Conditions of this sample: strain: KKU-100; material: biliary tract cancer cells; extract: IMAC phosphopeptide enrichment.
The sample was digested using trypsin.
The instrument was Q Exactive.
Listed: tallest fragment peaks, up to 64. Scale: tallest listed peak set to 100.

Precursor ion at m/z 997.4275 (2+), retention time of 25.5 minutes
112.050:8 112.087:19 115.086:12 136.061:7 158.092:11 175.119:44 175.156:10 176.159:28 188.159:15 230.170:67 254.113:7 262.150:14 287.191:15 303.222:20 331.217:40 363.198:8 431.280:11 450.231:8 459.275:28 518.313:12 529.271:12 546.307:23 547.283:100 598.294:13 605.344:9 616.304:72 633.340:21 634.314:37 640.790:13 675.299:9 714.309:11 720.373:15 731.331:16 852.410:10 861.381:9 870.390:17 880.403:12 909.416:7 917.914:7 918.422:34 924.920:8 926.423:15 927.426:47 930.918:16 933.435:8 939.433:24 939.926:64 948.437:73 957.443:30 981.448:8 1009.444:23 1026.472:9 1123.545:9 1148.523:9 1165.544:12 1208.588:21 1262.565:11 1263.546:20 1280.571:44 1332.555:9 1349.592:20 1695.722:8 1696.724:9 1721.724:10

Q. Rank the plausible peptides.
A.
* [+229.1629]-TQSSSC[+57.0215]ERDS[+79.9663]PSTSR (prob. 0.99)

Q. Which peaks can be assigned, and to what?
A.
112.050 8 ?
112.087 19 immonium R-NH3
115.086 12 ?
136.061 7 ?
158.092 11 y1-NH3
175.119 44 y1
175.156 10 ?
176.159 28 ?
188.159 15 ?
230.170 67 whole tag
254.113 7 ?
262.150 14 y2
287.191 15 ?
303.222 20 a1
331.217 40 b1
363.198 8 y3
431.280 11 a2
450.231 8 y4
459.275 28 b2
518.313 12 a3
529.271 12 y5-H2O
546.307 23 b3
547.283 100 y5
598.294 13 ?
605.344 9 a4
616.304 72 ?
633.340 21 b4
634.314 37 ?
640.790 13 b9++
675.299 9 b10-H3PO4++
714.309 11 ?
720.373 15 b5
731.331 16 y7-H3PO4
852.410 10 a6
861.381 9 b14-H3PO4++
870.390 17 ?
880.403 12 b6
909.416 7 ?
917.914 7 ?
918.422 34 ?
924.920 8 ?
926.423 15 ?
927.426 47 ?
930.918 16 ?
933.435 8 ?
939.433 24 ?
939.926 64 ?
948.437 73 parent-H3PO4++
957.443 30 ?
981.448 8 a7
1009.444 23 b7
1026.472 9 ?
1123.545 9 ?
1148.523 9 b8-NH3
1165.544 12 b8
1208.588 21 ?
1262.565 11 b9-H2O
1263.546 20 b9-NH3
1280.571 44 b9
1332.555 9 ?
1349.592 20 b10-H3PO4
1695.722 8 ?
1696.724 9 ?
1721.724 10 ?

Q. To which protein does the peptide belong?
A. Peripheral plasma membrane protein CASK (CASK, O14936), residues 573 to 587.